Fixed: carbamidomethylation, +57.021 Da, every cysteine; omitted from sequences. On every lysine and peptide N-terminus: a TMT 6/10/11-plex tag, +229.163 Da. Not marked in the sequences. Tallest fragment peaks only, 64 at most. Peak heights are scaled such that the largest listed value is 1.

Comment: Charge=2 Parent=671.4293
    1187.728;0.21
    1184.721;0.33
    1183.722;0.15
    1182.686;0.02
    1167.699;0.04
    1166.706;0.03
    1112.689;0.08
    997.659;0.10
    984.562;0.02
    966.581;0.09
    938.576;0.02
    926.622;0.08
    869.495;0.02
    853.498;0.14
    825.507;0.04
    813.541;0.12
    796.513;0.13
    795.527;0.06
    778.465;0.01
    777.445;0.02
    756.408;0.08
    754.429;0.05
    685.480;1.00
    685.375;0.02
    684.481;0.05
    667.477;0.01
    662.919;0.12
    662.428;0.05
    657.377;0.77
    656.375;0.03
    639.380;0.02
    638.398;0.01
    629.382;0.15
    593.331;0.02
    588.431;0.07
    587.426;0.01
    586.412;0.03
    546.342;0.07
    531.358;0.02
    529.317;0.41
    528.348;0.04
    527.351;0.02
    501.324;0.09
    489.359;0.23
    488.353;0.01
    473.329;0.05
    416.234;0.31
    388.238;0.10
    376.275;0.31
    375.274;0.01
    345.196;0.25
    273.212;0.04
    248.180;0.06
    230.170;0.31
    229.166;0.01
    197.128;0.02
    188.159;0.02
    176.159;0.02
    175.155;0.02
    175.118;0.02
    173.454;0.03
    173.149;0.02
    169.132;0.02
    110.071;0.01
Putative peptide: DALQPVLK
Match confidence: high, 99%
Competing matches: -
Modifications: only the fixed ones
Molecular formula: C56[13C]8H110N12[15N]2O16
Mass error: +0.5 ppm
Matched intensity: 74%
Backbone bonds with an ion: 7 of 7
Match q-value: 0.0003
Precursor neutral mass: 1340.844 Da
Stretches of unproven order: none
Peaks accounted for: y1 = 376.275, y2 = 489.359, y3 = 588.431, y4 = 685.480, y5 = 813.541, y6 = 926.622, y7 = 997.659, b1 = 345.196, b2 = 416.234, b3 = 529.317, b4 = 657.377, b5 = 754.429, b6 = 853.498, b7 = 966.581, y5-NH3 = 796.513, a2 = 388.238, a3 = 501.324, a4 = 629.382, a6 = 825.507, precursor-H2O++ = 662.428, precursor-NH3++ = 662.919, int PV-CO = 169.132, int PV = 197.128, cleaved tag = 230.170

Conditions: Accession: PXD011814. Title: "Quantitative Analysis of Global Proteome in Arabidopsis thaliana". organism=Arabidopsis thaliana. Conditions of this sample: material: seedling. The protein sample was treated with trypsin for digestion. The peptide ions were fragmented by HCD; the mass spectrometer was Q Exactive.